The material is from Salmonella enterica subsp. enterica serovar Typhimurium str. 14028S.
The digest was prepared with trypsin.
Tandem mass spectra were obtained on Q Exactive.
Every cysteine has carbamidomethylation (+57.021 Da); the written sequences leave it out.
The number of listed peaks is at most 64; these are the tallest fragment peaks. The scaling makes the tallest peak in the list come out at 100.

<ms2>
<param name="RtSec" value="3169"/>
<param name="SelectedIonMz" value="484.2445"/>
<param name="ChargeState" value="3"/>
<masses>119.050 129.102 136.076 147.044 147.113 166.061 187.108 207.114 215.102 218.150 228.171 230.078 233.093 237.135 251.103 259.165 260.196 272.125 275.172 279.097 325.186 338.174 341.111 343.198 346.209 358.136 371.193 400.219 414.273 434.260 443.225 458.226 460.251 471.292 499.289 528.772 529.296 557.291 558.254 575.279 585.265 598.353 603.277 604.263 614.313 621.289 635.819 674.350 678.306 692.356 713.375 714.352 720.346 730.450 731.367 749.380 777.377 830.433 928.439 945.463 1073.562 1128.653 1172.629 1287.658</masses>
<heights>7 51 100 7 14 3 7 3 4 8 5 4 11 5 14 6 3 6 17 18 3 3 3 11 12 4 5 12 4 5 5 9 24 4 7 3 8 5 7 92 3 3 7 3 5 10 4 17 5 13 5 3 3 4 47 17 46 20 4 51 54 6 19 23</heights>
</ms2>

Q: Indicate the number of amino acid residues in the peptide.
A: The peptide has 14 residues.

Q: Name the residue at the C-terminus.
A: It is lysine (K).

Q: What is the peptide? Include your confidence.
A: YDVKDVGVDNAGAK
Confidence in the match: almost certain
Other contenders: none

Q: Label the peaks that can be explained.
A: imm. Y (136.076); y6 (575.279); y11 (1073.562); y10 (945.463); y1-H2O (129.102); y8 (731.367); b7 (777.377); y5 (460.251); y13 (1287.658); y9 (830.433); y12 (1172.629); b2 (279.097); y3 (275.172); y7 (674.350); a7 (749.380); y1 (147.113); a2 (251.103); y4 (346.209); internal KDVG (400.219); internal DVK (343.198); b5 (621.289); internal DVKD (458.226); y2 (218.150); y6-NH3 (558.254); internal DV-CO (187.108); b5-H2O (603.277); internal DVG (272.125); internal DVGV (371.193); y5-NH3 (443.225); internal VK (228.171); internal DN (230.078); y13-NH3^2 (635.819); internal DNAG (358.136); y10-NH3 (928.439); internal DV (215.102); y11-NH3^2 (528.772); b5-NH3 (604.263)

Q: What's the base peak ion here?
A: Peak m/z 136.076 -> imm. Y: the immonium ion of tyrosine.

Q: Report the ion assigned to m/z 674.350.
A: At m/z 674.350 the ion is y7, which denotes the last 7 residues (VDNAGAK), charge 1+.

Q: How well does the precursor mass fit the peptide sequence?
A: Since the calculated m/z is 484.2439, the error works out to +1.2 ppm.

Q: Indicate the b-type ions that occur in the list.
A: b2, b5 and b7.